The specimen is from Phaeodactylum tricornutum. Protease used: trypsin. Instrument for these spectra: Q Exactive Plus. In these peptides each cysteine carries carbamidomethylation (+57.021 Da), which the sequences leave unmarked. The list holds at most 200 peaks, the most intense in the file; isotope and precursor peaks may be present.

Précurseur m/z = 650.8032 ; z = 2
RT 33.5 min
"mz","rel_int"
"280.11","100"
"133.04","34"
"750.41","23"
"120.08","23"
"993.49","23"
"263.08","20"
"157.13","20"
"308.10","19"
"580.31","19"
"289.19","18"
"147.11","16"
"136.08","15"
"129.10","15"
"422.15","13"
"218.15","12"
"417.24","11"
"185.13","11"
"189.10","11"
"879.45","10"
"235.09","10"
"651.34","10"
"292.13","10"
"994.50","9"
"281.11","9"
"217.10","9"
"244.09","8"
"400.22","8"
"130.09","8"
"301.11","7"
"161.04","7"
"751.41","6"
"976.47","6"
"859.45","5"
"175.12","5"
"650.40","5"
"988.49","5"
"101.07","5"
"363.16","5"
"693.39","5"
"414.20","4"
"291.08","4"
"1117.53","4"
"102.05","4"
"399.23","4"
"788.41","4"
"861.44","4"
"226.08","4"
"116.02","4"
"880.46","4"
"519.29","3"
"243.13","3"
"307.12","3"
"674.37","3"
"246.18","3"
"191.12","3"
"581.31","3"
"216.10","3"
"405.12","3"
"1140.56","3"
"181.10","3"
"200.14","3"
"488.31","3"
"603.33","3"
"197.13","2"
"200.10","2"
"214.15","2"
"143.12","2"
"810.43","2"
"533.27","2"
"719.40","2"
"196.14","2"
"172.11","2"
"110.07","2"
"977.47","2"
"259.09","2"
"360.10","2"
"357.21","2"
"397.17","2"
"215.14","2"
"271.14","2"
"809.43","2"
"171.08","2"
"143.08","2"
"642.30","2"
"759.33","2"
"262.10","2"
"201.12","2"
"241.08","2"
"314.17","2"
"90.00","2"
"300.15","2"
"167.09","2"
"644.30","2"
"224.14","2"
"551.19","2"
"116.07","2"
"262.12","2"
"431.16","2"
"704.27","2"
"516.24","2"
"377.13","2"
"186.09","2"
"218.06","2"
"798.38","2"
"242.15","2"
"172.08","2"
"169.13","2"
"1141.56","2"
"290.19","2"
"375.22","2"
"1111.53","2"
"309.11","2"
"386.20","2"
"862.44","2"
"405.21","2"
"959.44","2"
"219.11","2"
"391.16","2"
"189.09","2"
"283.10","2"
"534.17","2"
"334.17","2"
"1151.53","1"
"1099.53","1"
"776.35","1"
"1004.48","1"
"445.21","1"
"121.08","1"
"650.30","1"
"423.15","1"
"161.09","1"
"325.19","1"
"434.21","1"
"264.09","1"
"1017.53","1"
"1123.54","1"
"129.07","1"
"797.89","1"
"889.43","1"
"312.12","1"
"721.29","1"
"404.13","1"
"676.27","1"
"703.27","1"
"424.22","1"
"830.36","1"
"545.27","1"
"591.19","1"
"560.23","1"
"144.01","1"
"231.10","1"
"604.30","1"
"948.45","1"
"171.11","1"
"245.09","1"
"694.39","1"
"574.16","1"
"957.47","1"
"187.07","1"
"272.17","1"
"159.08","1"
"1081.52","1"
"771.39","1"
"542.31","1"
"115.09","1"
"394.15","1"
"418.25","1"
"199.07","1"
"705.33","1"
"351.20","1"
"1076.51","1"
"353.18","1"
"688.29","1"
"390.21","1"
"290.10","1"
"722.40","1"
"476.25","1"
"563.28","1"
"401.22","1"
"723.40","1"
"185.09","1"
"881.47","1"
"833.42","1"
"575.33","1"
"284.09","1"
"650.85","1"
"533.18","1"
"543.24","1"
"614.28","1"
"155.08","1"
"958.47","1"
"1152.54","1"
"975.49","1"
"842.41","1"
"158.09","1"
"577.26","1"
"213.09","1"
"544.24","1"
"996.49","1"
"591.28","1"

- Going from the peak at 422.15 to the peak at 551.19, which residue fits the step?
  Observed difference: 129.04. Matching residue: glutamate (E). Residue mass: 129.04.

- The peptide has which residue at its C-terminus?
  Lysine [K].

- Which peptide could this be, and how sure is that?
  CFNEGLYQAAK
Assignment confidence: near certain, 99%

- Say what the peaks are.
  immonium Q (101.07) | immonium E (102.05) | internal-AA-28 (115.09) | immonium F (120.08) | immonium F+i (121.08) | y1-18 (129.10) | y1-17 (130.09) | a1 (133.04) | immonium Y (136.08) | internal-AA (143.08) | internal-GL-28 (143.12) | y1 (147.11) | internal-EG-28 (159.08) | internal-GL (171.11) | internal-QA-28 (172.11) | internal-EG (187.07) | internal-QA (200.10) | y2-18 (200.14) | y2-17 (201.12) | internal-NE-28 (216.10) | y2 (218.15) | internal-NE-18 (226.08) | internal-NE (244.09) | internal-NE+i (245.09) | internal-FN (262.12) | internal-QAA (271.14) | a2 (280.11) | a2+i (281.11) | internal-NEG-18 (283.10) | y3 (289.19) | b2-18 (290.10) | y3+i (290.19) | internal-YQ (292.13) | internal-EGL (300.15) | internal-NEG (301.11) | b2 (308.10) | b2+i (309.11) | internal-GLY (334.17) | internal-YQA (363.16) | internal-FNE (391.16) | a3 (394.15) | y4-18 (399.23) | y4-17 (400.22) | y4-17+i (401.22) | b3-18 (404.13) | b3-17 (405.12) | internal-LYQ (405.21) | internal-NEGL (414.20) | y4 (417.24) | y4+i (418.25) | b3 (422.15) | internal-LYQA (476.25) | b4-18 (533.18) | b4-17 (534.17) | b4 (551.19) | y5-17 (563.28) | y5 (580.31) | y5+i (581.31) | b5-17 (591.19) | y6 (693.39) | y6+i (694.39) | b6-17 (704.27) | b6 (721.29) | y7 (750.41) | y7+i (751.41) | y8-18 (861.44) | y8-18+i (862.44) | y8 (879.45) | y8+i (880.46) | y9-18 (975.49) | y9-17 (976.47) | y9-17+i (977.47) | y9 (993.49) | y9+i (994.50) | y10-17 (1123.54) | y10 (1140.56) | y10+i (1141.56)

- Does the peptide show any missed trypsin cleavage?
  Zero.

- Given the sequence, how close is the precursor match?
  Calculated m/z 650.8032 implies an error of +0.1 ppm.

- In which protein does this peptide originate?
  Clathrin heavy chain (CHC, B7G4Y3), residues 1216 to 1226.